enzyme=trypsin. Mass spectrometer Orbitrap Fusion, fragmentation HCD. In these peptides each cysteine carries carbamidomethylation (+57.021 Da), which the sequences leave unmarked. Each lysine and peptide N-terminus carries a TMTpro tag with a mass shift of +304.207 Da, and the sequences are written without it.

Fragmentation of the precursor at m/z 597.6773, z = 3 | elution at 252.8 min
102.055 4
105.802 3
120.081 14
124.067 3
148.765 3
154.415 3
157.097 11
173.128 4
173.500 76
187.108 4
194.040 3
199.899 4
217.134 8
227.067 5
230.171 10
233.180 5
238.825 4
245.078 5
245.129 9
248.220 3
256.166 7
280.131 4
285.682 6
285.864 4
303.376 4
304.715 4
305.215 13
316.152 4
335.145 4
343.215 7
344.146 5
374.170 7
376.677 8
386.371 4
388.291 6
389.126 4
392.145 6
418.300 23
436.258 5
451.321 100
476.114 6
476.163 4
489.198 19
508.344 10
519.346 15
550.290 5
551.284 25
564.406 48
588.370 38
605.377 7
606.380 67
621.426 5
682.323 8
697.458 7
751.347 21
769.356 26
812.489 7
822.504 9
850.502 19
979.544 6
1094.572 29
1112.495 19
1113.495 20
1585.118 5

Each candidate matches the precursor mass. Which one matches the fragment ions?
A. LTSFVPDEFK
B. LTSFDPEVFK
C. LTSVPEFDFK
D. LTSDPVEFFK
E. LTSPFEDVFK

The answer is E. Matched b and y ions stand at 4 for A, 6 for B, 4 for C, 4 for D and 9 for E.

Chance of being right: 99%
Ions assigned: 451.321 is y1 | 606.380 is b3 | 588.370 is b3-H2O | 1094.572 is b7 | 418.300 is b1 | 850.502 is b5 | 489.198 is internal-PFED | 519.346 is b2 | 120.081 is Imm-F | 305.215 is whole tag | 822.504 is a5 | 374.170 is internal-PFE | 697.458 is y3 | 812.489 is y4 | 979.544 is b6 | 392.145 is internal-FED | 344.146 is internal-EDV | 102.055 is Imm-E